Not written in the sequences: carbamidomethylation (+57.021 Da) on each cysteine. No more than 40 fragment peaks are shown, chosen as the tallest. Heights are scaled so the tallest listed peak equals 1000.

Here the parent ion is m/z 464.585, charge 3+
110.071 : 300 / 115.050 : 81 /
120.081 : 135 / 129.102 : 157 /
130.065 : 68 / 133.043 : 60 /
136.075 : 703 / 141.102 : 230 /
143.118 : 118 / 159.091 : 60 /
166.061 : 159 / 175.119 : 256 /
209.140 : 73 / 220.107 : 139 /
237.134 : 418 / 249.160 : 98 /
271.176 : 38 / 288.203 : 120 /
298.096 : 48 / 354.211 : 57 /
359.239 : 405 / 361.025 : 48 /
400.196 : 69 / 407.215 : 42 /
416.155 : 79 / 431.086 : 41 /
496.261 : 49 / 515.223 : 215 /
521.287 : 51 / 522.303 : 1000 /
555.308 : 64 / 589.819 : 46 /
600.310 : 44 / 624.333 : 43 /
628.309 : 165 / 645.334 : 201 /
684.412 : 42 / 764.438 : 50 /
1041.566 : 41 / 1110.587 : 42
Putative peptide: VHYDLK(gg)YALR 99%
Elemental formula: C64H98N18O17; Backbone bonds with an ion: 8 of 9; Species: Mus musculus; Precursor neutral mass: 1390.733 Da
Assigned peaks: 522.303: y4, 136.075: Y immonium, 237.134: b2, 359.239: y3, 110.071: H immonium, 175.119: y1, 515.223: b4, 628.309: b5, 288.203: y2, 416.155: HYD internal, 209.140: a2, 400.196: b3, 764.438: y5, 600.310: b9-H2O²⁺, 271.176: y2-NH3

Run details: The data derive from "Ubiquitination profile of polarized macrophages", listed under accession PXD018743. The sample was sourced from Mus musculus. Digestion enzyme: trypsin. Tandem mass spectra were obtained on Q Exactive by means of HCD fragmentation.